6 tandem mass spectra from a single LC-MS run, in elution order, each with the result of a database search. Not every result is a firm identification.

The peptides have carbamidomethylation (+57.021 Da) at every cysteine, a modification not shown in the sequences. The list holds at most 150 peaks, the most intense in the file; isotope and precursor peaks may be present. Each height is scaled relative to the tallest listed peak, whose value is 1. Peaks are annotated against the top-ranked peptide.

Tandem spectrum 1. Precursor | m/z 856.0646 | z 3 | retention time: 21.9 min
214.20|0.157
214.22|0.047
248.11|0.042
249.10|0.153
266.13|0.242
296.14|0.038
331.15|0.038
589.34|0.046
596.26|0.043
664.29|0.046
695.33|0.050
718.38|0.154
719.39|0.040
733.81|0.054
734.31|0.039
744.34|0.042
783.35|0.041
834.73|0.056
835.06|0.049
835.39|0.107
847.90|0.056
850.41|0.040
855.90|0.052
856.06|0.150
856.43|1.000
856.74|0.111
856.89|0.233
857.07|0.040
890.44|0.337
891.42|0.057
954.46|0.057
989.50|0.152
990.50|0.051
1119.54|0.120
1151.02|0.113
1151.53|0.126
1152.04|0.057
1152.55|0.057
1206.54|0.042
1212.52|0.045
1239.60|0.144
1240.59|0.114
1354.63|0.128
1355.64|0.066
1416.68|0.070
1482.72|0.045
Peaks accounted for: none
Candidates: no confident match

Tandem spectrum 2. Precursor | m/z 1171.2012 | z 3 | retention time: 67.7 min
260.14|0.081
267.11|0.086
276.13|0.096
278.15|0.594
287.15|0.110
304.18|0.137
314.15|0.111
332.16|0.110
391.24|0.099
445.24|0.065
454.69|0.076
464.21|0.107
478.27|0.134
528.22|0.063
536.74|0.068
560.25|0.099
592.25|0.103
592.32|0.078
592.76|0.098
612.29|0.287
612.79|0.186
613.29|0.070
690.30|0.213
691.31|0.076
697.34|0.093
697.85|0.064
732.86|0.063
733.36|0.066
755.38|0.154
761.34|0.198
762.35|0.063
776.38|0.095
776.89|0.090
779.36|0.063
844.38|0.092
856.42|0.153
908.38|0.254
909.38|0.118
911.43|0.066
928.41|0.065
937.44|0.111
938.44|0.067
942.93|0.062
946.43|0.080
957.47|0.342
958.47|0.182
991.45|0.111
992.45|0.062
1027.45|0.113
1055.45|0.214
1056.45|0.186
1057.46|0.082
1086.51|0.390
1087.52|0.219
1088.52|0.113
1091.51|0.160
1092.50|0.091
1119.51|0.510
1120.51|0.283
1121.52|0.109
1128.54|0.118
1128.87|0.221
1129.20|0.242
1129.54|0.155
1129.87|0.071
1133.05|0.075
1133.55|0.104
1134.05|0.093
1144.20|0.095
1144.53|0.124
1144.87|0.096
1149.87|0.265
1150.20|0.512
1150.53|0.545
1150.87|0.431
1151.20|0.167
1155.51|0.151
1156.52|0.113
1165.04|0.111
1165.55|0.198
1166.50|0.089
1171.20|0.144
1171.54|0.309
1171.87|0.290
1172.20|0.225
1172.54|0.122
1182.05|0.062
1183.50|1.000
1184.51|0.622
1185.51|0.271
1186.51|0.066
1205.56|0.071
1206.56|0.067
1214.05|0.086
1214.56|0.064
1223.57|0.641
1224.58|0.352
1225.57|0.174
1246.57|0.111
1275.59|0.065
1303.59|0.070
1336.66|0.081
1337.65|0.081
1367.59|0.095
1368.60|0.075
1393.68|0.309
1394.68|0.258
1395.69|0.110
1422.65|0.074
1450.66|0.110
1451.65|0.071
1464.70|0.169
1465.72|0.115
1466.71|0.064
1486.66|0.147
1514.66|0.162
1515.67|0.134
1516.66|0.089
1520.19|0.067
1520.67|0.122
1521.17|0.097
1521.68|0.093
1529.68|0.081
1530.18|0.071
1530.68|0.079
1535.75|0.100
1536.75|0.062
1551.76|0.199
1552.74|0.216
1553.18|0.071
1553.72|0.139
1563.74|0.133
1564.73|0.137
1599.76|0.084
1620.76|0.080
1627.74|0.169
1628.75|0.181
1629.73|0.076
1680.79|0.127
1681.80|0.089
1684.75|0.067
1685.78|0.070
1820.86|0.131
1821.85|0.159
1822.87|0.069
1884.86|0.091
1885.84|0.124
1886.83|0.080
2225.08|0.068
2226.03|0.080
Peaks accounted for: none
Candidates: no peptide assigned

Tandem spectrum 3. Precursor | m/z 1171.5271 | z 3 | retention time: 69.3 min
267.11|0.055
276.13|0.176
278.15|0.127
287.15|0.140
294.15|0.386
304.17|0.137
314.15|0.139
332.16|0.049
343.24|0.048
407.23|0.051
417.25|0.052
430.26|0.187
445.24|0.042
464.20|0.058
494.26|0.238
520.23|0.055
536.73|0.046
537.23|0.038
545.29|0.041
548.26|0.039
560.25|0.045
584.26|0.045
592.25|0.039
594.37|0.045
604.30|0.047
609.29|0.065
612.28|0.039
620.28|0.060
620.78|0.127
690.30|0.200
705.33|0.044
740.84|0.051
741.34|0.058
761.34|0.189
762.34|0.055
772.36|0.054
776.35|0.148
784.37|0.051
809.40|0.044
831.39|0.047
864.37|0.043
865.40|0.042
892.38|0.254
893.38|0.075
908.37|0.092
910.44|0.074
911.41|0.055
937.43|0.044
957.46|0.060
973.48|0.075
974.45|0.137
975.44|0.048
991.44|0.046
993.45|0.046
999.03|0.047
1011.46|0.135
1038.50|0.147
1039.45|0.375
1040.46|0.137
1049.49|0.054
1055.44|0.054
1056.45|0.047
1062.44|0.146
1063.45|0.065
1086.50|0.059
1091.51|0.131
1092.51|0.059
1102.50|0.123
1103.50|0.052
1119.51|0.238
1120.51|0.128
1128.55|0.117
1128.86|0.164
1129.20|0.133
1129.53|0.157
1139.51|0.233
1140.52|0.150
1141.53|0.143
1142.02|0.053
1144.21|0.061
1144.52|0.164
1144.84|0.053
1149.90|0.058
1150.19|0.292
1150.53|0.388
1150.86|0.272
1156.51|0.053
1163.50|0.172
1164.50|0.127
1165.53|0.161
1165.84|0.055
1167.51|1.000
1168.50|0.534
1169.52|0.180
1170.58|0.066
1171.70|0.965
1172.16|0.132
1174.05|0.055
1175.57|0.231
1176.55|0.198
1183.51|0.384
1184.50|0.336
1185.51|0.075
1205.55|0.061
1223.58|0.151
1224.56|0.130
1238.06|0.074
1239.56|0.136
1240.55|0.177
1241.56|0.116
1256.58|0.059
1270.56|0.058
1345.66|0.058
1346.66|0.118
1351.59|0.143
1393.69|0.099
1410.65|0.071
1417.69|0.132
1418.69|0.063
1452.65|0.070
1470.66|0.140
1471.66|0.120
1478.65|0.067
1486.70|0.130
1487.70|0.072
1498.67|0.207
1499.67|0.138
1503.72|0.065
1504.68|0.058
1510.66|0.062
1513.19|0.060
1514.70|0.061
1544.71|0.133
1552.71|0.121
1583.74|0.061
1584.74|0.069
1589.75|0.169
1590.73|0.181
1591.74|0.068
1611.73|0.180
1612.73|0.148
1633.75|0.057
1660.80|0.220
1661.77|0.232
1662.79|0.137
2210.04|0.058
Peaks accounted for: y2 +M(ox)K at 294.15 | y3 +I at 407.23 | y4 +S at 494.26 | y5 +N(deam) at 609.29 | y6 +Y at 772.36 | y8 +TT at 974.45 | y10 +HE at 1240.55 | y10 2+ at 620.78 | y12 +GI at 1410.65 | y13 2+ +A at 741.34 | y21 2+ at 1165.53 | b2 +FR at 304.17 | b3 +C at 464.20 | b5 +PE at 690.30 | b7 +SM at 908.37 | b8 +F at 1055.44 | b9 +Q at 1183.51 | b9 2+ at 592.25 | b21 2+ at 1205.55 | b25 2+ at 1452.65 | y2-H2O at 276.13 | y3-CH4SO at 343.24 | y4-CH4SO at 430.26 | y5-CH4SO at 545.29 | y7-CH4SO at 809.40 | y10-CH4SO at 1176.55 | y12-CH4SO at 1346.66 | y13-CH4SO at 1417.69 | y14-NH3 2+ at 776.35 | y18-NH3 2+ at 991.44 | y21-H2O 2+ at 1156.51 | b2-NH3 at 287.15 | precursor-CH4SO 3+ at 1150.19 | precursor-NH3 3+ at 1165.84 | internal PSF-H2O at 314.15 | internal PSF at 332.16 | internal PSFL at 445.24 | precursor-CH4SO 3+ iso1 at 1150.53 | precursor-CH4SO 3+ iso2 at 1150.86 | y10 iso1 at 1241.56 | y13-CH4SO iso1 at 1418.69
Candidates:
- FRCPESMFQPSFLGMESAGIHETTYN(deam)SIM(ox)K (prob. 99%)

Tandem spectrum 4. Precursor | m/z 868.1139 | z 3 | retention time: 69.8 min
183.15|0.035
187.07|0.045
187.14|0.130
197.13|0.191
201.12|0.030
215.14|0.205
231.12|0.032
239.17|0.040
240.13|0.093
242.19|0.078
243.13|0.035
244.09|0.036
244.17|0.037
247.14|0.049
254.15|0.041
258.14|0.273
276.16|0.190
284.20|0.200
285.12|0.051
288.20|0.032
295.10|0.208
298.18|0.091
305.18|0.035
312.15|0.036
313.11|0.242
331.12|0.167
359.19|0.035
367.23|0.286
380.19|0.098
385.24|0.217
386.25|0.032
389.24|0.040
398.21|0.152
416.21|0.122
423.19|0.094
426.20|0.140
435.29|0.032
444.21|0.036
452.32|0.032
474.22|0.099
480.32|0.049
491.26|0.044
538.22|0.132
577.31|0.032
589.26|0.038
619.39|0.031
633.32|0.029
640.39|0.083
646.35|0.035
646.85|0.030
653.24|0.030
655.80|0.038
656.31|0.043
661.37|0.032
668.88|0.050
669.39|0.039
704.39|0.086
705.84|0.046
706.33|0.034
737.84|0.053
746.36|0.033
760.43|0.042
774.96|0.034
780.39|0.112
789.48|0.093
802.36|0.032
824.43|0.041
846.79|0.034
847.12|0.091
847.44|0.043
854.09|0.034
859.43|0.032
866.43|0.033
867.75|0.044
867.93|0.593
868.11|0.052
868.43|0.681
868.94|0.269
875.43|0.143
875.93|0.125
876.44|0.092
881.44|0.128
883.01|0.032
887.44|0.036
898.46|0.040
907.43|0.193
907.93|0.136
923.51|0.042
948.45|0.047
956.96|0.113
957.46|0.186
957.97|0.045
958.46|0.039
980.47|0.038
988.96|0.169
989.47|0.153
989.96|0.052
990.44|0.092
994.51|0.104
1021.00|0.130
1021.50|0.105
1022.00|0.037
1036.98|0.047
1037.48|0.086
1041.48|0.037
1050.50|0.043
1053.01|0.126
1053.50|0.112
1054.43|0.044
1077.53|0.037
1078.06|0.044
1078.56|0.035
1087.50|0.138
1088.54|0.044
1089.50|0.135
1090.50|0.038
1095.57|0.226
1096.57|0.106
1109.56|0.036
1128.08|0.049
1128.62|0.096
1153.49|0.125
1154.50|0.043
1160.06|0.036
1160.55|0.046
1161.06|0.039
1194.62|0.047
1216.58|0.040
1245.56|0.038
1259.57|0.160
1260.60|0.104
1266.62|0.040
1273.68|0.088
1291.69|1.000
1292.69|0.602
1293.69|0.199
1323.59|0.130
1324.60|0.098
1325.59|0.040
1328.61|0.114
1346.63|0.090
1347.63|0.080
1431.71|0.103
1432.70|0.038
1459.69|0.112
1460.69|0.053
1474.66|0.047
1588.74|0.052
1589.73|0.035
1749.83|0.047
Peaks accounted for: none
Candidates: no confident match

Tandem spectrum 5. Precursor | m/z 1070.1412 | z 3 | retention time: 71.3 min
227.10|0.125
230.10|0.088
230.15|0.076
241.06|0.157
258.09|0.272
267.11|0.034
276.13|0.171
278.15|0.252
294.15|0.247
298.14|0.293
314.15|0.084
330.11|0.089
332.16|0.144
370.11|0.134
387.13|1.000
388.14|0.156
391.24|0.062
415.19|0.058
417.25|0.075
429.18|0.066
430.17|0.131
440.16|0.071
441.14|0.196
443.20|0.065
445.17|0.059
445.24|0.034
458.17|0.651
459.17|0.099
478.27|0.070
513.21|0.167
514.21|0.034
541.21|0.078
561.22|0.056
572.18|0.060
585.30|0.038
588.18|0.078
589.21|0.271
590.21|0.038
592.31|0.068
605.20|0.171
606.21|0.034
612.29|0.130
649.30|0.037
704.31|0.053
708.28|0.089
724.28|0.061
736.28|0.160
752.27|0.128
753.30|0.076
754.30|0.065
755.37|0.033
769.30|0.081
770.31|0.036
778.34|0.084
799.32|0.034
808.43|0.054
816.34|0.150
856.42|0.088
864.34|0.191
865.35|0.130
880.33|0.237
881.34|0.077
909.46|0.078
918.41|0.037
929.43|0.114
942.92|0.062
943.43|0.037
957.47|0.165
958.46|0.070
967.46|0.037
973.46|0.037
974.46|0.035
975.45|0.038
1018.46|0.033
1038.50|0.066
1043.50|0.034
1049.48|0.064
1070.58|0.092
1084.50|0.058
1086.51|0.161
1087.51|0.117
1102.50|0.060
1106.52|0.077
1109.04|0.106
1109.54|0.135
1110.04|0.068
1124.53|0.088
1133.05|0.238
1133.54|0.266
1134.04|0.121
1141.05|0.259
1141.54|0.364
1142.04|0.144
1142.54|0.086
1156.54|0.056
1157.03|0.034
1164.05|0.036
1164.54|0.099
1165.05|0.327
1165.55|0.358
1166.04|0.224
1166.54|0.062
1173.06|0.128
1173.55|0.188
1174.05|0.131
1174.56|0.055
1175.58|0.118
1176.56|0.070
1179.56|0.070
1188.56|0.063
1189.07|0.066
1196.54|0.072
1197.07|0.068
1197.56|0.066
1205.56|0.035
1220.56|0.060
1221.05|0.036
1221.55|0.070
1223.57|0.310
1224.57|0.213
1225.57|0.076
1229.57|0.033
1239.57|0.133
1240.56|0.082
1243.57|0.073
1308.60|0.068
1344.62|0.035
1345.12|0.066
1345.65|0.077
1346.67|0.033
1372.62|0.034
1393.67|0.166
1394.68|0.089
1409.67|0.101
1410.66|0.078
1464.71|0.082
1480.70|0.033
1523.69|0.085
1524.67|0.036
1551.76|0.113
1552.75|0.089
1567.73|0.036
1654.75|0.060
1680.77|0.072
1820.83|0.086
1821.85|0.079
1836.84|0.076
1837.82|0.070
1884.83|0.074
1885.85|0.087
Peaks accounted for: y2 +MK at 278.15 | y3 +I at 391.24 | y4 +S at 478.27 | y5 +N at 592.31 | y6 +Y at 755.37 | y7 +T at 856.42 | y8 +T at 957.47 | y9 +E at 1086.51 | y10 +H at 1223.57 | y10 2+ at 612.29 | y12 +GI at 1393.67 | y13 +A at 1464.71 | y14 +S at 1551.76 | y15 +E at 1680.77 | y20 2+ at 1124.53 | y21 2+ +P at 1173.06 | y27 2+ at 1524.67 | b2 +CP at 258.09 | b3 +E at 387.13 | b4 +A at 458.17 | b5 +M at 589.21 | b6 +F at 736.28 | b7 +Q at 864.34 | b11 at 1308.60 | y10-H2O at 1205.56 | y21-H2O 2+ at 1164.05 | y21-NH3 2+ at 1164.54 | b4-H2O at 440.16 | a2 at 230.10 | a4 at 430.17 | a5 at 561.22 | a6 at 708.28 | internal PE at 227.10 | internal HE at 267.11 | internal FQ at 276.13 | internal PEA at 298.14 | internal PSF-H2O at 314.15 | internal PSF at 332.16 | internal PEAM at 429.18 | internal PSFL at 445.24 | internal PEAMFQ at 704.31 | b3 iso1 at 388.14 | b4 iso1 at 459.17 | b5 iso1 at 590.21 | b7 iso1 at 865.35 | y9 iso1 at 1087.51 | y10 iso1 at 1224.57 | y10 iso2 at 1225.57 | y12 iso1 at 1394.68
Candidates:
- CPEAMFQPSFLGM(diox)ESAGIHETTYNSIMK (prob. 60%)
- CPESMFQPSFLGM(ox)ESAGIHETTYNSIMK (prob. 25%)
The fragments do not clearly separate these candidates.

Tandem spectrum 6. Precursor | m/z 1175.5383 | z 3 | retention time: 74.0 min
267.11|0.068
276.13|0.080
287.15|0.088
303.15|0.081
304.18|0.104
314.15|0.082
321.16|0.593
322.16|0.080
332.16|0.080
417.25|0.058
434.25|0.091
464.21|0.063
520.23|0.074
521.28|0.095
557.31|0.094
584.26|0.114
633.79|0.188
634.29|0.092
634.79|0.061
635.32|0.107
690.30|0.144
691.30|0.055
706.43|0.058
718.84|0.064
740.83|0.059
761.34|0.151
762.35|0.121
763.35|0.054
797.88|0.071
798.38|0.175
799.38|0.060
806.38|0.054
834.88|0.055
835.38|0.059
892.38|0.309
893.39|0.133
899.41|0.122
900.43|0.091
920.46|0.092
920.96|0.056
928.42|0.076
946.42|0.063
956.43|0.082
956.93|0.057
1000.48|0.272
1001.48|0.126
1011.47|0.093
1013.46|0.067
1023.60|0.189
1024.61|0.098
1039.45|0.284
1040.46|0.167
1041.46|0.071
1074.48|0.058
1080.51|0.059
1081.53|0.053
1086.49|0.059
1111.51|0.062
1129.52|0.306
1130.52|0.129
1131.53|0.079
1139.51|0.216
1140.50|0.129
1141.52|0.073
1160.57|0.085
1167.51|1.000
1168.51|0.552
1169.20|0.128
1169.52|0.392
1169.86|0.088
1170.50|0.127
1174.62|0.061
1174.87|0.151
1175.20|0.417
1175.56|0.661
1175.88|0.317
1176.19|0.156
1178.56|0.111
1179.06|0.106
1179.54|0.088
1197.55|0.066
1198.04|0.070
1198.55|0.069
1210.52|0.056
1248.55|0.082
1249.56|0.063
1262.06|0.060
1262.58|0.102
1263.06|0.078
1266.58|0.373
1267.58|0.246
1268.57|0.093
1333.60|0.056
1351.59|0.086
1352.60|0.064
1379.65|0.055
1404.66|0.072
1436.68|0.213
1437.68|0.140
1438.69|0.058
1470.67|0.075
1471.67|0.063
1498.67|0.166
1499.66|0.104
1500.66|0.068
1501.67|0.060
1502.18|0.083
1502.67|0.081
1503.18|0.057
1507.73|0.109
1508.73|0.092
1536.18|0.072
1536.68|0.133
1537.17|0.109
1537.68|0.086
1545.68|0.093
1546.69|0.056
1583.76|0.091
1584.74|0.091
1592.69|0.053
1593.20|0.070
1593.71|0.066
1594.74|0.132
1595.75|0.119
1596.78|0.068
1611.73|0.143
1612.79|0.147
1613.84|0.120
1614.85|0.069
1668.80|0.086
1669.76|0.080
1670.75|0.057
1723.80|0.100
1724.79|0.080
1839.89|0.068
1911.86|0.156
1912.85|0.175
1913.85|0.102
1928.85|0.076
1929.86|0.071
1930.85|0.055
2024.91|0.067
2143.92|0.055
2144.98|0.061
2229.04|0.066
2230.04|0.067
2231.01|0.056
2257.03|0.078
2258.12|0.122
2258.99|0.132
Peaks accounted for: y21 2+ at 1179.54 | y28 3+ at 1074.48 | b2 +FR at 304.18 | b3 +C at 464.21 | b5 +PE at 690.30 | b6 +A at 761.34 | b7 +M at 892.38 | b8 +F at 1039.45 | b8 2+ at 520.23 | b9 +Q at 1167.51 | b9 2+ at 584.26 | b11 +PS at 1351.59 | b12 +F at 1498.67 | b13 +L at 1611.73 | b13 2+ at 806.38 | b14 2+ +G at 834.88 | b16 +ME at 1928.85 | b19 +SAG at 2143.92 | b20 +I at 2257.03 | b21 2+ +H at 1197.55 | b2-NH3 at 287.15 | b11-H2O at 1333.60 | b12-H2O 2+ at 740.83 | b13-NH3 at 1594.74 | b13-NH3 2+ at 797.88 | b16-NH3 2+ at 956.43 | a9 at 1139.51 | a12 at 1470.67 | a13 at 1583.76 | a20 at 2229.04 | internal PSF-H2O at 314.15 | internal PSF at 332.16 | b5 iso1 at 691.30 | b6 iso1 at 762.35 | b6 iso2 at 763.35 | b14 2+ iso1 at 835.38 | b7 iso1 at 893.39 | b16-NH3 2+ iso1 at 956.93 | b8 iso1 at 1040.46 | b8 iso2 at 1041.46 | b9 iso1 at 1168.51 | b9 iso2 at 1169.52 | b21 2+ iso1 at 1198.04 | b21 2+ iso2 at 1198.55 | b11 iso1 at 1352.60 | a12 iso1 at 1471.67 | b12 iso1 at 1499.66 | b12 iso2 at 1500.66 | b12 iso3 at 1501.67 | b13-NH3 iso1 at 1595.75 | b16 iso1 at 1929.86 | b16 iso2 at 1930.85 | a20 iso1 at 2230.04
Candidates:
- FRCPEAMFQPSFLGMESAGIHETTYHSIMK with a sodium ion in place of a proton (+21.982 Da); the site is not settled (prob. 90%)

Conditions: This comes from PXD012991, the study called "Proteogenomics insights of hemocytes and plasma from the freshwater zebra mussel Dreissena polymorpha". Sample: Dreissena polymorpha. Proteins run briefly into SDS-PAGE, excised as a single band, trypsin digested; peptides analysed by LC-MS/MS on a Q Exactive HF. Digestion of the proteins employed trypsin.